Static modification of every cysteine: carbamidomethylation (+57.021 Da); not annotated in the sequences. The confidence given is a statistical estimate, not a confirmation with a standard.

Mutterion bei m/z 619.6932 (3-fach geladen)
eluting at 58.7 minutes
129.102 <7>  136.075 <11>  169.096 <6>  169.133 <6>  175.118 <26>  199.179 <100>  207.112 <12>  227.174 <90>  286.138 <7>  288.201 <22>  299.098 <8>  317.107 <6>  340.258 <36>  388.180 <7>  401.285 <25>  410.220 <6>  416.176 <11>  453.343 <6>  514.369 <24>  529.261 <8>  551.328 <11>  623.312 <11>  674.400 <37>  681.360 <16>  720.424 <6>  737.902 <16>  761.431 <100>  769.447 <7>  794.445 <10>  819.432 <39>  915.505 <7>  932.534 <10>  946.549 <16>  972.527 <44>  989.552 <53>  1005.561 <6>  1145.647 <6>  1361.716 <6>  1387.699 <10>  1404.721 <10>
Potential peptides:
1) LLLIGDSGVGK[Carbamyl]SCLLLR (90%)
Modified residues: carbamylation on K11 | Precursor mass error: +1.3 ppm | Bonds covered: 13 of 16 | Order not shown by the fragments: G5-S7
Peak annotations: 175.118 -> y1, 288.201 -> y2, 401.285 -> y3, 514.369 -> y4, 674.400 -> y5, 761.431 -> y6, 932.534 -> y7, 989.552 -> y8, 1145.647 -> y10, 1404.721 -> y13, 227.174 -> b2, 340.258 -> b3, 453.343 -> b4, 769.447 -> b8, 915.505 -> y7-NH3, 972.527 -> y8-NH3, 1387.699 -> y13-NH3, 199.179 -> a2, 286.138 -> int. IGD, 317.107 -> int. GDSG

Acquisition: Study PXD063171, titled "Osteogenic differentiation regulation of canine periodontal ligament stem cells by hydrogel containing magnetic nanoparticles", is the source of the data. The sample was prepared from Canis lupus lupus. The sample: material: periodontal ligament stem cells. Proteins were subjected to digestion with trypsin. Spectra from Q Exactive.